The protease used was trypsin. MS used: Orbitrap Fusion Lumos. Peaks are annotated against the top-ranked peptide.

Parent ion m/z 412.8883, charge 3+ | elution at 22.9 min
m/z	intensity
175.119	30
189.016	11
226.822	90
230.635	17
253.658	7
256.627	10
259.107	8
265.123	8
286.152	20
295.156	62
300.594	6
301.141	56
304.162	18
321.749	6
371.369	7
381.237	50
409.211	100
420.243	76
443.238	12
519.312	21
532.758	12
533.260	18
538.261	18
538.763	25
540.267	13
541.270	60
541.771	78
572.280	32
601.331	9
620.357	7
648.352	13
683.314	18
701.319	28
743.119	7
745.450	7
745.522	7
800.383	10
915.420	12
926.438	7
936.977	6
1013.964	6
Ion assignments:
- y1, 175.119
- y3^2+, 230.635
- y2-H2O, 286.152
- y4^2+, 295.156
- y2, 304.162
- y6^2+, 409.211
- b1, 420.243
- y3-NH3, 443.238
- b2, 519.312
- y4-NH3, 572.280
- a3, 620.357
- b3, 648.352
- y5-NH3, 701.319
- y6-NH3, 800.383
Suggested sequence: [+304.2071]-DVEERER - confident, 99%
Mods: a TMTpro tag on the N-terminus | Elemental formula: C44[13C]7H86N14[15N]2O19 | Calculated mass: 1235.6431 Da | Mass error: +0.0 ppm | Neutral mass: 1235.643 Da | Residues the ladder does not order: none